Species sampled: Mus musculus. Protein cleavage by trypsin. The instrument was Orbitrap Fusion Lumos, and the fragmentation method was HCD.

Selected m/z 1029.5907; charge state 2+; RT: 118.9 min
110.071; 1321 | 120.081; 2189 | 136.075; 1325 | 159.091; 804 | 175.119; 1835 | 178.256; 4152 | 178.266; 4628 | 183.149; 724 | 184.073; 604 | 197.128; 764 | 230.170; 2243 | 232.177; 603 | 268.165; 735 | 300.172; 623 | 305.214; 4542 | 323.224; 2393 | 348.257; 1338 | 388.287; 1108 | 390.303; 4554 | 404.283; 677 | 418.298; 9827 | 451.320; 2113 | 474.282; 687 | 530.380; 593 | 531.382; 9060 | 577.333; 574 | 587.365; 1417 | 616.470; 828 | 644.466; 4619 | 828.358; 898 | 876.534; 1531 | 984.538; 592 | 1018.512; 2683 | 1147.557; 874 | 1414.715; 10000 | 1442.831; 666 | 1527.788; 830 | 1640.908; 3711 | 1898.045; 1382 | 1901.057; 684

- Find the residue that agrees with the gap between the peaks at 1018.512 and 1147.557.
  With a residue mass of 129.043, glutamate (E) matches the gap of 129.045.

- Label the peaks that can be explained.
  immonium W (159.091), y1 (175.119), int. PV (197.128), int. PVA (268.165), int. IW (300.172), cleaved tag (305.214), a1 (390.303), b1 (418.298), y3 (474.282), b2 (531.382), y4 (587.365), a3 (616.470), b3 (644.466), y8 (1018.512), y9 (1147.557), y12 (1414.715), y13 (1527.788)

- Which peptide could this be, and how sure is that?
  (+304.21)-LLIPVAEGMNEIWLR
Probability: 0.99
Lower-ranked matches: none in contention

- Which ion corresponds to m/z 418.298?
  The ion b1 gives the peak at m/z 418.298; it corresponds to the first residue (L), charge 1+.

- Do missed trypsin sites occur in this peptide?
  Zero.

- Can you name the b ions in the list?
  b1, b2 and b3.